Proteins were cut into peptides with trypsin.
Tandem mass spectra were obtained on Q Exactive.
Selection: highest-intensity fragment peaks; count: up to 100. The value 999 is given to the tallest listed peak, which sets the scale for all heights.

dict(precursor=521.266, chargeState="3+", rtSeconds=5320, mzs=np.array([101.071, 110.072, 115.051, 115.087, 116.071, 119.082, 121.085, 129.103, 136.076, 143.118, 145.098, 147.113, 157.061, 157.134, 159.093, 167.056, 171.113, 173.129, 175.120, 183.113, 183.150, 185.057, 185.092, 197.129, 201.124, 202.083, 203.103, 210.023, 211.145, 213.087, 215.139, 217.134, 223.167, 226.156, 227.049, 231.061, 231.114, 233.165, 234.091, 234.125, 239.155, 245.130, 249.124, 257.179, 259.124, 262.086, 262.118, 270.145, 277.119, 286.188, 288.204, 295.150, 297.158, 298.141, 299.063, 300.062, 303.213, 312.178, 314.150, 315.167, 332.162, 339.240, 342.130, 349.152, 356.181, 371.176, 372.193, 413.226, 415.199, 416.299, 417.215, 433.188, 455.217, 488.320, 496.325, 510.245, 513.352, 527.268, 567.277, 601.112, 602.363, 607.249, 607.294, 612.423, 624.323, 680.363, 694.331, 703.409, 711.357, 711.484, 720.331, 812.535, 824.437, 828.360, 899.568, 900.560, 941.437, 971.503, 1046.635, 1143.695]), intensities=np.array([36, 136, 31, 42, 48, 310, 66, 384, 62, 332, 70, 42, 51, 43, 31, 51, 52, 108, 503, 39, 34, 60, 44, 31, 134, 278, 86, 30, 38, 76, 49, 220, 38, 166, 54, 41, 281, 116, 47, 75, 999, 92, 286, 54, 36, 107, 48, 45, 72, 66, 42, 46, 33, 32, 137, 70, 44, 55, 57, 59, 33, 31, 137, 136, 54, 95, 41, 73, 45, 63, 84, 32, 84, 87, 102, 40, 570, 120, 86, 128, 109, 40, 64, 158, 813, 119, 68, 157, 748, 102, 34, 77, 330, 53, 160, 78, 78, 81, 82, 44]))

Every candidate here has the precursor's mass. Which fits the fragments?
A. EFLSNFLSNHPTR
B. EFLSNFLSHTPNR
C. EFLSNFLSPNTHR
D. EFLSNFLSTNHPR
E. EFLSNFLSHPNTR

C (EFLSNFLSPNTHR). b and y ions matched: 8 for A, 8 for B, 11 for C, 8 for D and 8 for E.

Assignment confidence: 0.99
Peak annotations:
  110.072 immonium H
  175.120 y1
  249.124 a2
  277.119 b2
  295.150 y2-NH3
  297.158 internal LSN-H2O
  312.178 y2
  315.167 internal LSN
  349.152 internal SNF
  356.181 y6++
  372.193 b3-H2O
  413.226 y3
  510.245 y4-NH3
  527.268 y4
  607.294 y5-NH3
  624.323 y5
  694.331 b12++
  711.357 y6
  720.331 b6-H2O
  824.437 y7
  971.503 y8